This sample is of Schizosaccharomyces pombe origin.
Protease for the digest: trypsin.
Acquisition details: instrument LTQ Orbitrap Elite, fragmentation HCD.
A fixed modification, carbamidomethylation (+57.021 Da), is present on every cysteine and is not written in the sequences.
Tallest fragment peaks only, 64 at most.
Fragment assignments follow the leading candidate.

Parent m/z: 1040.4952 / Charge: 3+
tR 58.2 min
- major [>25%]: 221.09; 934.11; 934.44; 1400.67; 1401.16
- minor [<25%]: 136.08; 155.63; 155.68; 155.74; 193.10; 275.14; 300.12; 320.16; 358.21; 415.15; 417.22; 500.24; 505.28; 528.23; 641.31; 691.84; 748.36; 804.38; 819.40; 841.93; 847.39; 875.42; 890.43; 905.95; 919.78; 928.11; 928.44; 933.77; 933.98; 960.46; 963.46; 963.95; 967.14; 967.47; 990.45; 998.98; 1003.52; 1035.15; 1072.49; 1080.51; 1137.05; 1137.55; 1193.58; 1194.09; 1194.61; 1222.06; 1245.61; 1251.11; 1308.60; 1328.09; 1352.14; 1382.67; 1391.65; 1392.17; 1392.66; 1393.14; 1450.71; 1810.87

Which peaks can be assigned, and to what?
934.44 [y26 3+ 13C], 1401.16 [y26 2+ 13C], 934.11 [y26 3+], 1400.67 [y26 2+], 221.09 [b2], 967.47 [y27 3+ 13C], 1080.51 [y20 2+], 320.16 [b3], 193.10 [a2], 1137.55 [y21 2+ 13C], 998.98 [y19 2+], 967.14 [y27 3+], 641.31 [int. PSDDLL], 1137.05 [y21 2+], 358.21 [y3], 963.95 [y18 2+ 13C], 528.23 [int. PSDDL], 1392.17 [y26-NH3 2+], 1194.09 [y22 2+ 13C], 963.46 [y18 2+], 1352.14 [y25 2+], 905.95 [y17 2+], 415.15 [int. PSDD], 990.45 [y19-NH3 2+], 1382.67 [y12], 300.12 [int. PSD], 1251.11 [y23 2+], 960.46 [b9], 505.28 [y4], 1245.61 [y11], 1193.58 [y22 2+], 1810.87 [y17], 691.84 [y12 2+], 136.08 [immonium Y], 890.43 [y8], 847.39 [b8], 819.40 [y7], 1391.65 [y26-H2O 2+], 1308.60 [y24 2+], 841.93 [y15 2+], 417.22 [b4], 1003.52 [y9], 748.36 [y6]

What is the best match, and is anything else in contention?
GYVPSDDLLYADGANSVHNQLAANEFPNK
P(correct): 99%